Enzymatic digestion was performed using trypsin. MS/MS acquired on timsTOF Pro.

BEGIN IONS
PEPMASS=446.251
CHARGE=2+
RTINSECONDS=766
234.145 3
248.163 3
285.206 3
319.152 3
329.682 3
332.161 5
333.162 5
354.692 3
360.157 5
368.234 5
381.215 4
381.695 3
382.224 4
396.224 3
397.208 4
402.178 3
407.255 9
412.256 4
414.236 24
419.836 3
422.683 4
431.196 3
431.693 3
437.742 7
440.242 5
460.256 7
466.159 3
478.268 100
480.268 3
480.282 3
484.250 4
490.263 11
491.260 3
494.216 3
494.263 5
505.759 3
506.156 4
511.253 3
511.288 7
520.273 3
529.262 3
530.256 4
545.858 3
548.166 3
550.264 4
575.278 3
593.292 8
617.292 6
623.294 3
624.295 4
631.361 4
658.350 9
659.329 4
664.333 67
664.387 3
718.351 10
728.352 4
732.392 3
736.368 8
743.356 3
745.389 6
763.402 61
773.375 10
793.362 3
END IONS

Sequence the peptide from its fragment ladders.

For the precursor at m/z 446.251 in charge state 2+, the neutral mass is 890.487 Da.

y ladder as read from the C-terminus, with water plus a proton (19.018) as the base:
y2 234.145: +215.127 = possibly K + S (order not shown)
y3 381.215: +147.070 = F
y4 478.268: +97.053 = P
y5 593.292: +115.024 = D
y6 664.333: +71.041 = A
y7 763.402: +99.069 = V
Spacing between the final y ion and MH+: 128.09 = K

b series read N-terminus first; origin at a proton (1.007):
b ion 414.236: +413.229 = an unassigned stretch
b ion 511.288: +97.052 = P
b ion 658.350: +147.062 = F
b ion 745.389: +87.039 = S
Subtract the last b ion from the whole peptide (MH+, less water): 128.10 = K

For the matched peptide, KVADPFSK, the calculated mass is 890.486 Da.

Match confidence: 99%
Fragment annotation: y2 (234.145) | y3 (381.215) | y4 (478.268) | y5 (593.292) | y6 (664.333) | y7 (763.402) | b4 (414.236) | b5 (511.288) | b6 (658.350) | b6++ (329.682) | b7 (745.389) | y4-H2O (460.256) | y5-H2O (575.278) | b4-H2O (396.224) | b4-NH3 (397.208) | b5-NH3 (494.263) | b7-NH3 (728.352) | prec-NH3++ (437.742) | int(PFS) (332.161) | int(DPF) (360.157) | int(ADPF) (431.196)